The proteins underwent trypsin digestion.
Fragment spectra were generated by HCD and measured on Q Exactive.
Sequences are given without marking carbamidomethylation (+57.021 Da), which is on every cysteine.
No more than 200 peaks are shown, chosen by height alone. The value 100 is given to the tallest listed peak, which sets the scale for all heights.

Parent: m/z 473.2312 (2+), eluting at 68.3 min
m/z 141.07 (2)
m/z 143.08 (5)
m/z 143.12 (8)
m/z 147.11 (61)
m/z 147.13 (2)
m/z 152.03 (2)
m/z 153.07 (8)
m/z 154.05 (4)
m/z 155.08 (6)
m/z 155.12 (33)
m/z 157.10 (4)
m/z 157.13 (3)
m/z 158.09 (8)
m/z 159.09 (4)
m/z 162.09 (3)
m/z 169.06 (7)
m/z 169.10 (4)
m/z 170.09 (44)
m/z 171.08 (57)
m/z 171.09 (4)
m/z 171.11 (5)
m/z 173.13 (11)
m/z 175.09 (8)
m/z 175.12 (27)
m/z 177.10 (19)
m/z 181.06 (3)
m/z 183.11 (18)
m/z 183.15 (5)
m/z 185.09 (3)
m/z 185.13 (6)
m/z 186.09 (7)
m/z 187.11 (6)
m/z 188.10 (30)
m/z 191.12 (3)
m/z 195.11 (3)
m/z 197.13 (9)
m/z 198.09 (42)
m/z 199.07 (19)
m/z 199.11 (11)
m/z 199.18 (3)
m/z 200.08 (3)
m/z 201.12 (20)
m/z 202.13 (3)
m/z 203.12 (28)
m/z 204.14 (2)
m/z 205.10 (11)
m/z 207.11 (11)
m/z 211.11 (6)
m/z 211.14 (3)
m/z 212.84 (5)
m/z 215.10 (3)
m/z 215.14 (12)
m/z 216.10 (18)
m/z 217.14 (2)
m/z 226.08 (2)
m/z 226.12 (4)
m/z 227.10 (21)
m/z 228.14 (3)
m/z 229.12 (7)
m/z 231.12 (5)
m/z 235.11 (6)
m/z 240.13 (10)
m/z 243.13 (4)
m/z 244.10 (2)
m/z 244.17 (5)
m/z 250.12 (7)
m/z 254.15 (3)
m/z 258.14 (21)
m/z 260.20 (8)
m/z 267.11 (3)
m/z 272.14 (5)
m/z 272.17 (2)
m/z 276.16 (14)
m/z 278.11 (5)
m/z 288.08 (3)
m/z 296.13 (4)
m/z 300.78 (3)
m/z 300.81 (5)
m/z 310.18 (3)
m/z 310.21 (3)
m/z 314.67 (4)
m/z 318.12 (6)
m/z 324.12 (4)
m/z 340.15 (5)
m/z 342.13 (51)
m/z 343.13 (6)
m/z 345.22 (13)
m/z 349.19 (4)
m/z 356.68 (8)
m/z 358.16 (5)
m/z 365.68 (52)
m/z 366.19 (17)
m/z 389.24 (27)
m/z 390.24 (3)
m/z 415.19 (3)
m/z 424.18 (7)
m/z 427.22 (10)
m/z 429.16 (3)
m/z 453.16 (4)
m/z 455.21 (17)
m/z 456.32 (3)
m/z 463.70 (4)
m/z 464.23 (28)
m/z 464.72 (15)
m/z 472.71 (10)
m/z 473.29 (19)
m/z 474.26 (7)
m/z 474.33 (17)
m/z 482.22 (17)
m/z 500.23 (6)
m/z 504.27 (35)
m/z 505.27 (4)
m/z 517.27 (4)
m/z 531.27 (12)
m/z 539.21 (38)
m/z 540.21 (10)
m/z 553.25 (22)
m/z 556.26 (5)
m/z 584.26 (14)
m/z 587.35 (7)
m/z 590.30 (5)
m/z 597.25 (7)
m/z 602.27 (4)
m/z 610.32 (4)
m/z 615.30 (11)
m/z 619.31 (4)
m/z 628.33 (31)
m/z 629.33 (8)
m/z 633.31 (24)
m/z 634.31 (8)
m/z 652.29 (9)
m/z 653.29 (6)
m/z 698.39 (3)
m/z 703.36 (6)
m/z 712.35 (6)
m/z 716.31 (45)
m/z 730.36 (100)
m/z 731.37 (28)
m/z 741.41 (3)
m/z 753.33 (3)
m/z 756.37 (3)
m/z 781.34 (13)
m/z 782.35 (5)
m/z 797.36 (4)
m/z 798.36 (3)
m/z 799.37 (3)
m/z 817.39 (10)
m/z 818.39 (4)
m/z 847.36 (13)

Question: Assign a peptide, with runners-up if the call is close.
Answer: QSPEDLEK (99%)

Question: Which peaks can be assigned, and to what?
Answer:
mz,ion
730.36,y6
147.11,y1
365.68,y6^2
342.13,int(PED)
198.09,b2-H2O
539.21,b5-H2O
504.27,y4
188.10,a2
731.37,y6+i
464.23,prec-H2O^2
389.24,y3
633.31,y5
227.10,int(PE)
258.14,y2-H2O
201.12,int(DL-CO)
199.07,b2-NH3
216.10,b2
455.21,int(PEDL)
366.19,y6^2+i
464.72,prec-H2O^2+i
584.26,int(PEDLE)
276.16,y2
781.34,b7-H2O
215.14,int(LE-CO)
199.11,int(PE-CO)
615.30,y5-H2O
817.39,y7
540.21,b5-H2O+i
652.29,b6-H2O
356.68,y6-H2O^2
634.31,y5+i
229.12,int(DL)
424.18,b4-H2O
653.29,b6-H2O+i
712.35,y6-H2O
343.13,int(PED)+i
340.15,int(EDL-H2O)
782.35,b7-H2O+i
358.16,int(EDL)
157.10,int(SP-CO)
296.13,b3-NH3
505.27,y4+i
243.13,int(LE)
324.12,int(PED-H2O)
185.09,int(SP)
390.24,y3+i
200.08,b2-NH3+i
202.13,int(DL-CO)+i
429.16,int(SPED)

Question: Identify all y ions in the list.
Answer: y1, y2, y3, y4, y5, y6 and y7.